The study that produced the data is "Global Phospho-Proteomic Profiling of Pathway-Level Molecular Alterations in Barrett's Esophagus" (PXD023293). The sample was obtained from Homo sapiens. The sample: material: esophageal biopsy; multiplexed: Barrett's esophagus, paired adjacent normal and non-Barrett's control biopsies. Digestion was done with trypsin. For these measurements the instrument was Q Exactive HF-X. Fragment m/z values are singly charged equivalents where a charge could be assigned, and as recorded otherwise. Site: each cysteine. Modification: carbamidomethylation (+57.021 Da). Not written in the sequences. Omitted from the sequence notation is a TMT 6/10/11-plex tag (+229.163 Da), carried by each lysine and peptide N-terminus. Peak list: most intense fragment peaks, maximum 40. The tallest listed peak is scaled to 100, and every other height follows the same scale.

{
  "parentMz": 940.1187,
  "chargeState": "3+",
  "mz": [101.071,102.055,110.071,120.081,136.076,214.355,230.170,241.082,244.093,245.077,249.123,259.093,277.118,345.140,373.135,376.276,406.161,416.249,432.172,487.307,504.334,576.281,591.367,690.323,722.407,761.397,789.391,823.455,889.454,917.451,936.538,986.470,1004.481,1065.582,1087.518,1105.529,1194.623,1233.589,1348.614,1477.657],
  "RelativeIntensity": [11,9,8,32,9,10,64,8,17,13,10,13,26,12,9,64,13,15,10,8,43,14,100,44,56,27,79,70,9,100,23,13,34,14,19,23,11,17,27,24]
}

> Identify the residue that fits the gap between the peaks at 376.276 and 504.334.
Delta = 128.058; match: glutamine (Q) (residue mass 128.059).

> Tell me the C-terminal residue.
That is lysine (K).

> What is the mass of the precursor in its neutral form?
The m/z less the proton mass (1.00728), all multiplied by 3, is 2817.334 Da.

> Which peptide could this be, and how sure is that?
WCNVQSTQDEFEELTMSQK (0.99)

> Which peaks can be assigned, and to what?
101.07  immonium Q
102.06  immonium E
120.08  immonium F
230.17  intact tag
241.08  internal EE-H2O
244.09  internal QD
245.08  internal DE
249.12  internal EF-CO
259.09  internal EE
277.12  internal EF
345.14  internal TQD
373.14  internal QDE
376.28  y1
406.16  internal EFE
416.25  b1
432.17  internal STQD
487.31  y2-NH3
504.33  y2
576.28  b2
591.37  y3
690.32  b3
722.41  y4
761.40  a4
789.39  b4
823.46  y5
889.45  a5
917.45  b5
936.54  y6
986.47  b6-H2O
1004.48  b6
1065.58  y7
1087.52  b7-H2O
1105.53  b7
1194.62  y8
1233.59  b8
1348.61  b9
1477.66  b10

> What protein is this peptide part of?
Deoxycytidine kinase (DCK, P27707), residues 58 to 76.

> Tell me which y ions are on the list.
y1, y2, y3, y4, y5, y6, y7 and y8.